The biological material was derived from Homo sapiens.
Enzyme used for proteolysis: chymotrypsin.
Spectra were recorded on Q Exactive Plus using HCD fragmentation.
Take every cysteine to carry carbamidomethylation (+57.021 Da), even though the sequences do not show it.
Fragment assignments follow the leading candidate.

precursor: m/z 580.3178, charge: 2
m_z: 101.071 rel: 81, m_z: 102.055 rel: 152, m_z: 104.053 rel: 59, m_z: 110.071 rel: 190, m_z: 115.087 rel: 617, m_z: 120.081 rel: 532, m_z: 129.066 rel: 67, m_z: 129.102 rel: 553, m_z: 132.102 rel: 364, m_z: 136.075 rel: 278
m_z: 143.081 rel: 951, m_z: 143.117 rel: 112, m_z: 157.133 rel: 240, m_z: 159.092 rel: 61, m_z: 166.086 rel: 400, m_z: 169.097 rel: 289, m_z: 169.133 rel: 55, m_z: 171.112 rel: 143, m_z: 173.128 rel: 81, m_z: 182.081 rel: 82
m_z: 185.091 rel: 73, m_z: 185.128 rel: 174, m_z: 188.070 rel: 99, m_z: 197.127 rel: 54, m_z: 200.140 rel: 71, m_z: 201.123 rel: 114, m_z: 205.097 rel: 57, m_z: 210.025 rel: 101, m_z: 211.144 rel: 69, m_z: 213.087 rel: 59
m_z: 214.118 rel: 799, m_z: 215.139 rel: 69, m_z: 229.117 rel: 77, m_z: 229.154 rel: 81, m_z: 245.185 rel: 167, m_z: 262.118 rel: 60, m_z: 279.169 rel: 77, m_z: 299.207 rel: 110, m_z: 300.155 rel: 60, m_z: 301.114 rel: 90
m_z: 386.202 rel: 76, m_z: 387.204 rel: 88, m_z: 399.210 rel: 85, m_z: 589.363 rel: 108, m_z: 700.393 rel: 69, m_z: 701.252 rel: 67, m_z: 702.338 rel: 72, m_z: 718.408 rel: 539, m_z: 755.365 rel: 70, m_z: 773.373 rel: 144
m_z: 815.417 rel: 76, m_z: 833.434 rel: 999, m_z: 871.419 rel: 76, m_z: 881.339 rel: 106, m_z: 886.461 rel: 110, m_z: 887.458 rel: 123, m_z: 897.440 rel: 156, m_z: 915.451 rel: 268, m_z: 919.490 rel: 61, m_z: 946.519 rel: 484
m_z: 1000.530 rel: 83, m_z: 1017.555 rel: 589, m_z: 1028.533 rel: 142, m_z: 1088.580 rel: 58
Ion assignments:
- 132.102: y(1) +L
- 245.185: y(2) +L
- 589.363: y(5) +RST
- 718.408: y(6) +E
- 833.434: y(7) +D
- 946.519: y(8) +L
- 1017.555: y(9) +A
- 143.081: b(2) +AA
- 214.118: b(3) +A
- 915.451: b(9)
- 1028.533: b(10) +L
- 700.393: y(6)-H2O
- 815.417: y(7)-H2O
- 1000.530: y(9)-NH3
- 897.440: b(9)-H2O
- 115.087: a(2)
- 887.458: a(9)
- 157.133: int AL-CO
- 185.128: int AL
- 197.127: int TL-H2O
- 201.123: int LD-CO
- 215.139: int TL
- 229.117: int LD
- 300.155: int ALD
- 102.055: imm E
First choice: AAALDERSTLL
Match probability: 70%
Runners-up: AAALDERSTIL (30%)
Neutral mass: 1158.621 Da